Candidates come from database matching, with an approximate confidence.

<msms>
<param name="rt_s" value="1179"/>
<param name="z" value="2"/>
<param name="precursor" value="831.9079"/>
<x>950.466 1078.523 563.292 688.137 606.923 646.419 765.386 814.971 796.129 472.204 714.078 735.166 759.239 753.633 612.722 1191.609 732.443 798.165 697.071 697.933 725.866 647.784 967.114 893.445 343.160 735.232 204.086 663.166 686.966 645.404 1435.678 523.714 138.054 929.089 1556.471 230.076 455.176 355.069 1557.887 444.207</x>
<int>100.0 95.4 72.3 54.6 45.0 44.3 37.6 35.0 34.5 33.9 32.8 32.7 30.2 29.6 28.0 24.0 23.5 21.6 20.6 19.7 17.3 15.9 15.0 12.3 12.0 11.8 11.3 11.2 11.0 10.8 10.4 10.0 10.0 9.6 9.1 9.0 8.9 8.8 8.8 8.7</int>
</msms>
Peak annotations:
mz,ion
563.29,y4
765.39,y6 +TT
893.45,y7 +Q
950.47,y8 +G
1078.52,y9 +Q
1191.61,y10 +I
1435.68,y12 +DE
343.16,b3 +IND
472.20,b4 +E
455.18,b4-NH3
444.21,a4
Top candidate: INDEIQGQTTPQYR
Chance of being right: 99%
Mods: none
Formula: C70H111N21O26
Monoisotopic mass: 1661.8009 Da
Precursor mass error: +0.2 ppm
Matched intensity: 40%
Bond coverage: 8 of 13
Species: Spironucleus salmonicida
Measured neutral mass: 1661.801 Da
Residues whose order the peaks leave open: I1-N2, P11-R14

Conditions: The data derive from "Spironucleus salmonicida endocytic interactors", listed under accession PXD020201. organism=Spironucleus salmonicida. Sample conditions: extract: native anti-HA co-immunoprecipitation eluate. The peptides come from proteins digested with trypsin. Acquisition was done on Orbitrap Fusion Lumos.